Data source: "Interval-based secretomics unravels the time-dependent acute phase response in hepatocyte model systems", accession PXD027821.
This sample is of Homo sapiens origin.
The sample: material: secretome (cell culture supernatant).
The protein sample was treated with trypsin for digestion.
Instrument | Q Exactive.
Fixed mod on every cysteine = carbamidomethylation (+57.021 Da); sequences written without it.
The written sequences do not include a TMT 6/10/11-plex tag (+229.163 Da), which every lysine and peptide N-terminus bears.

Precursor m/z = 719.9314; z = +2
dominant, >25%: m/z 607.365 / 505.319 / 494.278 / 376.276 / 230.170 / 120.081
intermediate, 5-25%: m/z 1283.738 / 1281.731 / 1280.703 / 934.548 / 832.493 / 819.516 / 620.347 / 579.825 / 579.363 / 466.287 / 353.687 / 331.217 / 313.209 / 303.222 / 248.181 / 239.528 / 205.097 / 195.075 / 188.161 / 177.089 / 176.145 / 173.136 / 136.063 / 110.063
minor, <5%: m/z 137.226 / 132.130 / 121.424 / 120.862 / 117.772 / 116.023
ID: TYLLVDEK - almost certain, 99%
Chemical formula: C61[13C]8H113N11[15N]2O19
Monoisotopic mass: 1437.8485 Da
Error: -0.2 ppm
Explained intensity: 67%
Bonds covered: 6 of 7
From protein: Exportin-4 (XPO4, Q9C0E2)
Measured neutral mass: 1437.848 Da
Stretches of unproven order: L4-V5
Assigned peaks: 376.276 = y_1+ | 505.319 = y_2+ | 620.347 = y_3+ | 832.493 = y_5+ | 331.217 = b_1+ | 494.278 = b_2+ | 607.365 = b_3+ | 819.516 = b_5+ | 934.548 = b_6+ | 303.222 = a_1+ | 466.287 = a_2+ | 579.363 = a_3+ | 230.170 = tag ion